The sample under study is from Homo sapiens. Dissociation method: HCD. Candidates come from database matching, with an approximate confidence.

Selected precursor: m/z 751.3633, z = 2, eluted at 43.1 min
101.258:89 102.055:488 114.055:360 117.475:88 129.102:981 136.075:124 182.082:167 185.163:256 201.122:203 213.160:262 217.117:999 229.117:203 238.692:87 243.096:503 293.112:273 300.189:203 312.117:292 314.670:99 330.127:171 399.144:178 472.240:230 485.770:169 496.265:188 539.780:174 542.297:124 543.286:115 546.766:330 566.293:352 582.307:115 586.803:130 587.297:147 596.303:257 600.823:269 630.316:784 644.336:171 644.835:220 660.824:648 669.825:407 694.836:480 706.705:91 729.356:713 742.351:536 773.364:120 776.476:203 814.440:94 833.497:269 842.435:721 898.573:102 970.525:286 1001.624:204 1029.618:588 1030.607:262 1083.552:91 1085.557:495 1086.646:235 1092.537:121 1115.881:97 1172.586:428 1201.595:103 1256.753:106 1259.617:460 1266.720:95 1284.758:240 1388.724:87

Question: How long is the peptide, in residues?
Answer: 12 residues in total.

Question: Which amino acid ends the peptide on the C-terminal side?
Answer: Y, that is, tyrosine.

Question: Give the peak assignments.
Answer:
  102.055 imm E
  114.055 b1
  136.075 imm Y
  182.082 y1
  201.122 int(VE-CO)
  229.117 int(VE)
  243.096 b2
  293.112 y2-H2O
  312.117 b3-H2O
  330.127 b3
  399.144 b4-H2O
  485.770 y7++
  543.286 y8++
  546.766 b9++
  566.293 y4
  586.803 y9++
  587.297 b10-H2O++
  596.303 b10++
  630.316 y10++
  660.824 b11++
  694.836 y11++
  729.356 y5
  742.351 parent-H2O++
  773.364 b7
  842.435 y6
  970.525 y7
  1085.557 y8
  1092.537 b9
  1172.586 y9
  1259.617 y10

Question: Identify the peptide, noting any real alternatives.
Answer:
* [+42.0106]-AESSDKLYRVEY	99%

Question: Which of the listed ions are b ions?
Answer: b1, b2, b3, b7, b9, b10 and b11.